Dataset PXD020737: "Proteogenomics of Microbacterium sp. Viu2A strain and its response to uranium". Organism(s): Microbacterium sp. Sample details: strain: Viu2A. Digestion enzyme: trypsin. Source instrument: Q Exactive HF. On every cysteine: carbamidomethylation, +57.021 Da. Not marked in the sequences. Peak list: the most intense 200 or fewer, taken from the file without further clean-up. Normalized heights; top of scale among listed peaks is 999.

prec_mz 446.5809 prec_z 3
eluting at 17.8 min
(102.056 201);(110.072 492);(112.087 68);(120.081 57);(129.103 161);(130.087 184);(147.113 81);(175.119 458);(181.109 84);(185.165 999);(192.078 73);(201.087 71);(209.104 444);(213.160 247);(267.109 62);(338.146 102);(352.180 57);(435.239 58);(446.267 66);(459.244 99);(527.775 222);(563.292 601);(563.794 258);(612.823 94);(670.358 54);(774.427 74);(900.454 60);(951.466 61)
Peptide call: LVAHETENLRR, 99%
Formula: C56H96N20O18; Mass error: -0.2 ppm; Neutral mass: 1336.721 Da
What each peak is: y1 at 175.119; y7 2+ at 459.244; y8 2+ at 527.775; y9 2+ at 563.292; y10 2+ at 612.823; b2 at 213.160; y5-NH3 at 670.358; y7-NH3 at 900.454; a2 at 185.165; int AH-CO at 181.109; int AH at 209.104; int HE at 267.109; int AHE at 338.146; Imm-E at 102.056; Imm-H at 110.072; Imm-R-NH3 at 112.087; y9 2+ iso1 at 563.794